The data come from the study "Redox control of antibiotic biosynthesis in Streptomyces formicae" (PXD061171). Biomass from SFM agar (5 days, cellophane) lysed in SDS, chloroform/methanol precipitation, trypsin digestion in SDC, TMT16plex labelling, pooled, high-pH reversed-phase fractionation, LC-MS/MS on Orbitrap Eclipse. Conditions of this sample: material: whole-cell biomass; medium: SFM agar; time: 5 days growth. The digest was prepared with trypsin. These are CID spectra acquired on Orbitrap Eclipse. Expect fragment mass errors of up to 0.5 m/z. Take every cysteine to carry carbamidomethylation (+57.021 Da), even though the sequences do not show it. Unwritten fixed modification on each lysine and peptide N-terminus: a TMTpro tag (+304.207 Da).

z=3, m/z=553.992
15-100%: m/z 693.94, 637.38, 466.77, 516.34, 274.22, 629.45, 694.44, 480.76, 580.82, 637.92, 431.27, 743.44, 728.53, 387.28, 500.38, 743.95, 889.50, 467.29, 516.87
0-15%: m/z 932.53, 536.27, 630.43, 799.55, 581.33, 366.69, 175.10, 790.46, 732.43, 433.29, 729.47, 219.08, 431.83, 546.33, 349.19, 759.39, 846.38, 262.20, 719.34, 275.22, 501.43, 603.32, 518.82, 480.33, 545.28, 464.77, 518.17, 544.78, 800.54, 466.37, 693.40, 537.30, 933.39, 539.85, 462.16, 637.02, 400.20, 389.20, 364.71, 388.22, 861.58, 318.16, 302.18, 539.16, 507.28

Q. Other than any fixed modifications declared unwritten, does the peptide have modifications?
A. No.

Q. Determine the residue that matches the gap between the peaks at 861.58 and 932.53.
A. That is a gap of 70.95, so it matches alanine (A) (residue mass 71.04).

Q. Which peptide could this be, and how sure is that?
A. QLGEEAVELLVR
Probability correct: 99%

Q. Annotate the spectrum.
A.
  175.10 y1
  274.22 y2
  387.28 y3
  500.38 y4
  629.45 y5
  728.53 y6
  364.71 y6²⁺
  799.55 y7
  400.20 y7²⁺
  464.77 y8²⁺
  433.29 b1
  546.33 b2
  603.32 b3
  732.43 b4
  861.58 b5
  431.27 b5²⁺
  932.53 b6
  466.77 b6²⁺
  516.34 b7²⁺
  580.82 b8²⁺
  637.38 b9²⁺
  693.94 b10²⁺
  743.44 b11²⁺
  388.22 y3 iso1
  501.43 y4 iso1
  630.43 y5 iso1
  729.47 y6 iso1
  800.54 y7 iso1
  933.39 b6 iso1

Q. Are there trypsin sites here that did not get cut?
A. None.